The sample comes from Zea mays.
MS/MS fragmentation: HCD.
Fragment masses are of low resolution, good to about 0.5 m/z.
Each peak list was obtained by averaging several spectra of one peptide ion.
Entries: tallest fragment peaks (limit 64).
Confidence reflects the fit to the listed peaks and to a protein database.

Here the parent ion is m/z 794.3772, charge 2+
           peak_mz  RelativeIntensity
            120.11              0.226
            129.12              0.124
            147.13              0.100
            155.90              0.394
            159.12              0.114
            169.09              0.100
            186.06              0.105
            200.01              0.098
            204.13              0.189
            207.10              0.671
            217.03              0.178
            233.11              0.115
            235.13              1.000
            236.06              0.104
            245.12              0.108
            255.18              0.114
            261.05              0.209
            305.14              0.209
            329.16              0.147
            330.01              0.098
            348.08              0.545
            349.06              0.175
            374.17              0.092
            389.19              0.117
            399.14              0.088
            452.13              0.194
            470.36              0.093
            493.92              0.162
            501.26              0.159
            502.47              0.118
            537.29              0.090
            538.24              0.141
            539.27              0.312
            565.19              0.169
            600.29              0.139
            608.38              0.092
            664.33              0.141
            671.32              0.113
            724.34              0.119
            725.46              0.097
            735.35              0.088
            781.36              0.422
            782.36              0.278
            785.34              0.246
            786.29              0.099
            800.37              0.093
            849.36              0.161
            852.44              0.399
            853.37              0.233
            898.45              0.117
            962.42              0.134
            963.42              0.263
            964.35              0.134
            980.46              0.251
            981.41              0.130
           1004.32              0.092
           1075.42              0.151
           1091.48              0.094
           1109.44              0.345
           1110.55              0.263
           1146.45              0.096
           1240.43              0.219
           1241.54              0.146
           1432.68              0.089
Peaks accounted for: 120.11 immonium F | 129.12 y(1)-H2O+ | 147.13 y(1)+ | 186.06 y(2)-H2O+ | 204.13 y(2)+ | 207.10 a(2)+ | 217.03 b(2)-H2O+ | 235.13 b(2)+ | 305.14 y(3)+ | 348.08 b(3)+ | 452.13 y(4)+ | 539.27 y(5)+ | 608.38 b(5)+ | 724.34 y(7)+ | 781.36 y(8)+ | 782.36 y(8)+ isotope | 785.34 p-H2O++ | 852.44 y(9)+ | 853.37 y(9)+ isotope | 962.42 y(10)-H2O+ | 963.42 y(10)-NH3+ | 964.35 y(10)-NH3+ isotope | 980.46 y(10)+ | 981.41 y(10)+ isotope | 1091.48 y(11)-H2O+ | 1109.44 y(11)+ | 1110.55 y(11)+ isotope | 1240.43 y(12)+ | 1241.54 y(12)+ isotope
Possible peptides:
* SFLMEQAGGQSFTGK (very high, 99%)
Mods: none
Calculated mass: 1586.7399 Da
Share of listed intensity explained: 63%